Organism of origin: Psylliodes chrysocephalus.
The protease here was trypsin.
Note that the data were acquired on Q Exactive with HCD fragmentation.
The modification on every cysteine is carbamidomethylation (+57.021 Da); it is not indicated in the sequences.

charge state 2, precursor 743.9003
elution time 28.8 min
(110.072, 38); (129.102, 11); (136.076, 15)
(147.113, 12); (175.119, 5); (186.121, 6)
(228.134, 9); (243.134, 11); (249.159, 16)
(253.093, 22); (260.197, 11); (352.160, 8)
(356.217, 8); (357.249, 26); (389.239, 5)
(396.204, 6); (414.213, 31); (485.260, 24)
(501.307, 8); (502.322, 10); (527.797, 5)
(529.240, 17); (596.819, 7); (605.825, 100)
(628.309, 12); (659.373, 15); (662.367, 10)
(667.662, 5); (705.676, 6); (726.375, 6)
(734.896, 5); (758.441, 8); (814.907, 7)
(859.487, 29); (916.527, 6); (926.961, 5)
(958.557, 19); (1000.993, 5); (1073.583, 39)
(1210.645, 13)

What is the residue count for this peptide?
14 residues.

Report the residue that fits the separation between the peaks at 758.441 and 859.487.
Measured gap 101.046 versus residue mass 101.048: a match to threonine (T).

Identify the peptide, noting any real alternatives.
YLHDVTVSAGSPLK [confident, 99%]

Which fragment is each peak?
147.113 y1 +K, 260.197 y2 +L, 357.249 y3 +P, 501.307 y5 +GS, 659.373 y7 +SA, 758.441 y8 +V, 859.487 y9 +T, 958.557 y10 +V, 1073.583 y11 +D, 1210.645 y12 +H, 605.825 y12^2+, 662.367 y13^2+ +L, 414.213 b3 +YLH, 529.240 b4 +D, 628.309 b5 +V, 129.102 y1-H2O, 596.819 y12-H2O^2+, 396.204 b3-H2O, 249.159 a2, 734.896 p-H2O^2+, 253.093 internal-HD, 352.160 internal-HDV, 110.072 immonium H, 136.076 immonium Y

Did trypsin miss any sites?
Missed sites: 0.